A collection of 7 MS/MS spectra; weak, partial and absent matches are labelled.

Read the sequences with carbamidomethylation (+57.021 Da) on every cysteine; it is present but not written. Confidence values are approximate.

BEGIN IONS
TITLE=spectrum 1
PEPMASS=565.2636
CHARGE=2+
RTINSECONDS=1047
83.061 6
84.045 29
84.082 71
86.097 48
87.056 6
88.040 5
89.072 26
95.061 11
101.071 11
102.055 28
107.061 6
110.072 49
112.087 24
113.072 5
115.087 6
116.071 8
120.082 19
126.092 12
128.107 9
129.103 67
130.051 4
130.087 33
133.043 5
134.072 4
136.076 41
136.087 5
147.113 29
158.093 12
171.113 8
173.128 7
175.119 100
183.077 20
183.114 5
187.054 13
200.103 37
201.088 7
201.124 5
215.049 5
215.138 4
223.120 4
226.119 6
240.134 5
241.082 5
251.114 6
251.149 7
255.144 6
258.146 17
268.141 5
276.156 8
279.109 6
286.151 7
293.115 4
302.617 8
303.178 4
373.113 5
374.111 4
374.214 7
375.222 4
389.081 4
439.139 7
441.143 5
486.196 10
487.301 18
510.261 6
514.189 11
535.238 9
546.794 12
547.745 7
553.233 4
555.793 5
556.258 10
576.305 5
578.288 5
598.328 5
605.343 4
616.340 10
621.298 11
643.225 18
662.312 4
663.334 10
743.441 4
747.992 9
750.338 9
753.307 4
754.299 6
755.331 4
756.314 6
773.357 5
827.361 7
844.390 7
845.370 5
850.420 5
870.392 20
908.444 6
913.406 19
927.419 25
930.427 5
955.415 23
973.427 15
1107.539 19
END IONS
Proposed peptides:
1. AQYEEIAQR with a sodium ion in place of a proton (+21.982 Da); the site is not settled - good, 90%
Peak labels:
  175.119 y1+
  86.097 imm L/I
  136.076 imm Y
  200.103 b2+
  84.045 imm E-H2O
  102.055 imm E
  927.419 a8+
  112.087 imm R-NH3
  955.415 b8+
  183.077 b2-NH3+
  913.406 y7-NH3+
  487.301 y4+
  643.225 b5+
  158.093 y1-NH3+
  101.071 imm Q
  514.189 b4+
  616.340 y5+
  556.258 precursor-H2O++
  486.196 a4+
  750.338 y6-NH3+
  827.361 b7+
  374.214 y3+
  286.151 y2-NH3+
  756.314 b6+
  930.427 y7+
  598.328 y5-H2O+
  303.178 y2+

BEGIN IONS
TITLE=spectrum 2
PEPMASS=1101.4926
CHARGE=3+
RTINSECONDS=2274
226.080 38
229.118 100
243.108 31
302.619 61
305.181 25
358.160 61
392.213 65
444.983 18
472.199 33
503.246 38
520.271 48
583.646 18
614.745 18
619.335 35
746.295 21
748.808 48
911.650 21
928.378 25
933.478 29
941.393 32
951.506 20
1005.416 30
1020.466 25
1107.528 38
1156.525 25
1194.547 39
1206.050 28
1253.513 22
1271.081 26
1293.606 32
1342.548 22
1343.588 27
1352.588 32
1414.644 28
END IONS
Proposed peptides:
1. DIENQYETQITQIEHEVSSSGQEVQSSAK, carrying a calcium ion in place of two protons (+37.947 Da) at an undetermined site - tentative, 40%
2. other - tentative, 60%
Peak labels:
  229.118 b2+
  392.213 y4+
  358.160 b3+
  520.271 y5+
  1194.547 y12+
  503.246 y5-NH3+
  1107.528 y11+
  619.335 y6+
  472.199 b4+
  1293.606 y13+
  243.108 internal NQ
  1005.416 b16++
  933.478 y9+
  1206.050 y22++
  1343.588 y24-NH3++
  305.181 y3+
  1342.548 b23++
  746.295 b6-NH3+

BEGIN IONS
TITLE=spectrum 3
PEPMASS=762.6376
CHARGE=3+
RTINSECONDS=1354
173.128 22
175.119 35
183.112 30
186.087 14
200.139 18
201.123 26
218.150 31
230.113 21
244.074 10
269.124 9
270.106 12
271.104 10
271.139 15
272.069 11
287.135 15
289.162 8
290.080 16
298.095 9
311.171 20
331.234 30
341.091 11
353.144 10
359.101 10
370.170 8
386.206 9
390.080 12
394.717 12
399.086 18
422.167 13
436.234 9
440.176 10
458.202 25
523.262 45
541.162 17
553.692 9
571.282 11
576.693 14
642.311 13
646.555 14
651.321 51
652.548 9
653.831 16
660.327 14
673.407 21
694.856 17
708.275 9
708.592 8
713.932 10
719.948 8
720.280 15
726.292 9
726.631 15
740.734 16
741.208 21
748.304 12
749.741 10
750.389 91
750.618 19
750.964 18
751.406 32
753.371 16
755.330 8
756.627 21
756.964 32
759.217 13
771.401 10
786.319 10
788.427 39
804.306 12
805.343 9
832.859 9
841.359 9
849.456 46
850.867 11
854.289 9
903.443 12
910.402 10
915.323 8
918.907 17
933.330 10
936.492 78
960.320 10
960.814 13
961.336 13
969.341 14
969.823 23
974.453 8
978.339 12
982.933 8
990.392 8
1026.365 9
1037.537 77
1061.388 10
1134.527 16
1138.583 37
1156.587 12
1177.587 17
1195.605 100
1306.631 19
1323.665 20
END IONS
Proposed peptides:
1. ECCHGDLLECADDRADLAK, carrying a potassium ion in place of a proton (+37.956 Da) at an undetermined site - good, 90%
Peak labels:
  788.427 y7+
  756.964 precursor-NH3+++
  218.150 y2+
  331.234 y3+
  201.123 y2-NH3+
  458.202 internal ADDR
  969.823 b16-NH3++
  673.407 y6+
  756.627 precursor-H2O+++
  741.208 b6-H2O+
  200.139 y2-H2O+
  918.907 y16++
  740.734 b12-H2O++
  290.080 b2+
  1134.527 y10+
  576.693 b9++
  969.341 b16-H2O++
  759.217 b6+
  978.339 b16++
  394.717 y7++
  903.443 y8+
  272.069 b2-H2O+
  771.401 y7-NH3+
  749.741 b12++
  1061.388 b18-H2O++
  1026.365 b17-NH3++
  841.359 y15-H2O++
  854.289 b7-H2O+
  386.206 y7-NH3++
  990.392 y17-NH3++

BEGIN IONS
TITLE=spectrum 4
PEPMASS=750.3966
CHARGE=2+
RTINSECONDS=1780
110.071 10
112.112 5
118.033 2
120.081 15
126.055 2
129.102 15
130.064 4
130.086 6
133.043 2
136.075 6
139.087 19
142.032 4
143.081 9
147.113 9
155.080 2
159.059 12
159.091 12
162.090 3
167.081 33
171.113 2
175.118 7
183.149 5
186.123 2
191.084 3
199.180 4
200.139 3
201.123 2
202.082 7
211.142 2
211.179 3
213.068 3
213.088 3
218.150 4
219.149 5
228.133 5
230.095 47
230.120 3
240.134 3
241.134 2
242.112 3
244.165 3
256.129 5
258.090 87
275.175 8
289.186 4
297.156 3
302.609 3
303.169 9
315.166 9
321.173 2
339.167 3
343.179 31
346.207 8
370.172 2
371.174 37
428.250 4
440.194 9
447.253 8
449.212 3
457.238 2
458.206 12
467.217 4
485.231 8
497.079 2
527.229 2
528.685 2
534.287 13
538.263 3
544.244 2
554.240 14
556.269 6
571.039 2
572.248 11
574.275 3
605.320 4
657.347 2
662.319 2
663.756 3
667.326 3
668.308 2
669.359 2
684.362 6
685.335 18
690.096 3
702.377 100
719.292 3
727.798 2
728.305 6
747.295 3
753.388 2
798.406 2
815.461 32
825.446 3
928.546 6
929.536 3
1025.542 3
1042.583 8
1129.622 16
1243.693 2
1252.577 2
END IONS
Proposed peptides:
1. [+26.0157]-CALSNIIPASTGAAK - good, 90%
Modified residues: an acetaldehyde adduct on the N-terminus; Calculated monoisotopic mass: 1498.7814 Da; Backbone bonds with an ion: 13 of 14; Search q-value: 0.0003; Stretches of unproven order: C1-A2
Peak labels:
  702.377 y8+
  258.090 b2+
  230.095 a2+
  371.174 b3+
  815.461 y9+
  343.179 a3+
  685.335 b6+
  1129.622 y12+
  129.102 y1-H2O+
  554.240 b5-H2O+
  534.287 y6+
  458.206 b4+
  159.059 a1+
  572.248 b5+
  147.113 y1+
  315.166 internal LSN
  440.194 b4-H2O+
  143.081 internal AA
  303.169 y7++
  447.253 y5+
  346.207 y4+
  485.231 internal PASTGA
  1042.583 y11+
  202.082 internal SN
  130.086 y1-NH3+
  928.546 y10+
  684.362 y8-H2O+
  228.133 internal NI
  256.129 internal PAS
  183.149 internal IP-CO
  428.250 internal LSNI
  218.150 y2+
  605.320 y7+
  289.186 y3+
  667.326 b6-H2O+
  200.139 y2-H2O+
  297.156 internal LSN-H2O
  201.123 y2-NH3+
  668.308 b6-NH3+
  798.406 b7+
  211.142 internal IP
  133.043 imm C(cam)

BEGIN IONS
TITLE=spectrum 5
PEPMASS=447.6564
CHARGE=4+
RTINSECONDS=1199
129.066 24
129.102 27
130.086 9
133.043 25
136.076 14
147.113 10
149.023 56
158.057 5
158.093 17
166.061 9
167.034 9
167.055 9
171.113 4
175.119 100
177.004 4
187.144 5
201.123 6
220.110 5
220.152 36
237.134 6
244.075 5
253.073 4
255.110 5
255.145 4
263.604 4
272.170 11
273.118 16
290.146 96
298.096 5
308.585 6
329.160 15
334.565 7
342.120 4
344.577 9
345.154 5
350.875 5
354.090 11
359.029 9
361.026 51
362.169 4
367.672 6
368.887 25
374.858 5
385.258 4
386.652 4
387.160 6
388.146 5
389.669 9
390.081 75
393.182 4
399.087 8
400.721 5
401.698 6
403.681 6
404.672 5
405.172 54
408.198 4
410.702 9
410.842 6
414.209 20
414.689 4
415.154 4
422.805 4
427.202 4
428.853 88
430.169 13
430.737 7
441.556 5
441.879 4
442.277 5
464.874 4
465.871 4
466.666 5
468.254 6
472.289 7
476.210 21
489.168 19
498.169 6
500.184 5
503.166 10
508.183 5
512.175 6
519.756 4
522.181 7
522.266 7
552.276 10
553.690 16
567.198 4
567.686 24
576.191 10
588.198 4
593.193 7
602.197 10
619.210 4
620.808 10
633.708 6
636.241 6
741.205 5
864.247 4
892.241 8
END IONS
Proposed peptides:
1. ECCHGDLLECADDR + a calcium ion in place of two protons (+37.947 Da) (site open) - good, 90%
Peak labels:
  175.119 y1+
  290.146 y2+
  390.081 b6-H2O++
  405.172 y3+
  133.043 imm C(cam)
  567.686 b9-H2O++
  476.210 y4+
  158.093 y1-NH3+
  273.118 y2-NH3+
  503.166 b8-H2O++
  892.241 b7-H2O+
  399.087 b6++
  387.160 y3-H2O+
  636.241 y5+
  512.175 b8++
  388.146 y3-NH3+
  619.210 y5-NH3+

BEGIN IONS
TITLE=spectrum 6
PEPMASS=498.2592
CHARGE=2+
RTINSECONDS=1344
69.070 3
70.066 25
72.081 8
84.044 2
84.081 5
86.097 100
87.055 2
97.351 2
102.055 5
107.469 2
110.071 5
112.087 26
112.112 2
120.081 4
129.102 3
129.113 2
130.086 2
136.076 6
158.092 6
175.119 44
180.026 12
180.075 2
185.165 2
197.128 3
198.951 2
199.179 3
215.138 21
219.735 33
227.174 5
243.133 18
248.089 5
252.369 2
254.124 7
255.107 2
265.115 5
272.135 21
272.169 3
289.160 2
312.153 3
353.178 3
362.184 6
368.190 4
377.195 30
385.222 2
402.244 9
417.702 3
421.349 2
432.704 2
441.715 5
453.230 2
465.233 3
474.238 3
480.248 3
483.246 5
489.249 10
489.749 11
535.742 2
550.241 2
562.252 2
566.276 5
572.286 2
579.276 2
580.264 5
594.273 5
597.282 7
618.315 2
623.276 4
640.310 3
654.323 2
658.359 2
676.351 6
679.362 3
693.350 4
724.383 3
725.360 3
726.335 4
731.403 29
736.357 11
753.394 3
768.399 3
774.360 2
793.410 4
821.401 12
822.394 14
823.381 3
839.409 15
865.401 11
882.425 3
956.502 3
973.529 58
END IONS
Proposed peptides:
1. IEISELNR, carrying a sodium ion in place of a proton (+21.982 Da) at an undetermined site - good, 90%
Peak labels:
  86.097 imm L/I
  175.119 y1+
  731.403 y6+
  112.087 imm R-NH3
  272.135 y2-NH3+
  821.401 b7+
  489.749 precursor-NH3++
  865.401 y7-NH3+
  489.249 precursor-H2O++
  402.244 y3+
  158.092 y1-NH3+
  265.115 b2+
  594.273 b5+
  441.715 y7++
  102.055 imm E
  566.276 a5+
  465.233 b4+
  882.425 y7+
  385.222 y3-NH3+
  618.315 y5+
  289.160 y2+
  87.055 imm N
  129.113 imm R
  84.044 imm E-H2O

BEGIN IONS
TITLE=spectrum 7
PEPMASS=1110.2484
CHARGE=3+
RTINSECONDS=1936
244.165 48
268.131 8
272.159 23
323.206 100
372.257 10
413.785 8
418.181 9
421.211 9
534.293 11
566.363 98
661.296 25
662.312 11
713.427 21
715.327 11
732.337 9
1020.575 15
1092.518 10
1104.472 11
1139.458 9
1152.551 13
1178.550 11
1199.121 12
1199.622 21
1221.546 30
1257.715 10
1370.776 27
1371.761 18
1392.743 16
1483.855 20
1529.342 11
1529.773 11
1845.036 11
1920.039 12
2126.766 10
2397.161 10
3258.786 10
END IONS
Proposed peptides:
1. TVAPSTCSKPTCPPPELLGGPSVFIFPPKPK, carrying a sodium ion in place of a proton (+21.982 Da) at an undetermined site - tentative, 40%
2. other - tentative, 60%
Peak labels:
  323.206 internal PPK
  566.363 y5+
  244.165 y2+
  1370.776 y13+
  661.296 internal PSTCSK
  272.159 b3+
  1199.622 y22++ 13C
  713.427 y6+
  1483.855 y14+
  1199.121 y22++
  1845.036 y17+
  1178.550 b23++
  372.257 y3+

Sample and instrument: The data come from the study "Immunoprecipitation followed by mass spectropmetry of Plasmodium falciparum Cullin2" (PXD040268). The sample originates from Plasmodium falciparum 3D7. Sample conditions: material: asexual blood-stage parasites (saponin-isolated); genotype: PfCullin-2-cDDHA knock-in (HA-tagged); treatment: bait PfCullin-2-HA; extract: anti-HA immunoprecipitate. enzyme=trypsin. MS2 spectra: HCD, acquired on Q Exactive HF.